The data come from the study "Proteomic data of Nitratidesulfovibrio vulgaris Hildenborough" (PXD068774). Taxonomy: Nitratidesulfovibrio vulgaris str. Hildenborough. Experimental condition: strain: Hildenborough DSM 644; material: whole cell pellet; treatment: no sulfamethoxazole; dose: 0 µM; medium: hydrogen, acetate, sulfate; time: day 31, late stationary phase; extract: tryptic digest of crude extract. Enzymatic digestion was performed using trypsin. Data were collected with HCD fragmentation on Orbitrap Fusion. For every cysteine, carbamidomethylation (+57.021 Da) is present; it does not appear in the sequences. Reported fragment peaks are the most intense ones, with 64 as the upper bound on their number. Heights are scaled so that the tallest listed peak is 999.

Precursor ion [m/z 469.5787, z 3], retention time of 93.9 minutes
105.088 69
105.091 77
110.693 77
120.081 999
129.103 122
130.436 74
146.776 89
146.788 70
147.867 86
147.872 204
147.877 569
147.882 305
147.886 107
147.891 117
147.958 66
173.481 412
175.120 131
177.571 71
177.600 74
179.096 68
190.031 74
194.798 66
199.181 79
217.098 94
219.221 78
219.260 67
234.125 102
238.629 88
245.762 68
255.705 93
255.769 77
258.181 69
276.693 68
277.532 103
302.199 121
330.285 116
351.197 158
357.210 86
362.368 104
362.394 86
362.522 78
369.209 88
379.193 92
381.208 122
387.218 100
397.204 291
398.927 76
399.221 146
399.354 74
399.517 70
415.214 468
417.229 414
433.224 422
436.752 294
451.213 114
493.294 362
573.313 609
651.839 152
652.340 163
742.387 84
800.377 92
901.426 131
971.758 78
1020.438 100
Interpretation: NFCLLLADRER
Confidence: very likely, 90%
Also possible: none found
Mods: only the fixed ones; Precursor mass error: +0.5 ppm; Explained intensity: 25%; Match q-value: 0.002; Observed mass: 1405.714 Da; Residues whose order the peaks leave open: N1-F2, L5-E10
Interpreted peaks: 175.120 y1, 436.752 y7++, 493.294 y8++, 573.313 y9++, 742.387 y6-NH3, 234.125 a2, 120.081 immonium F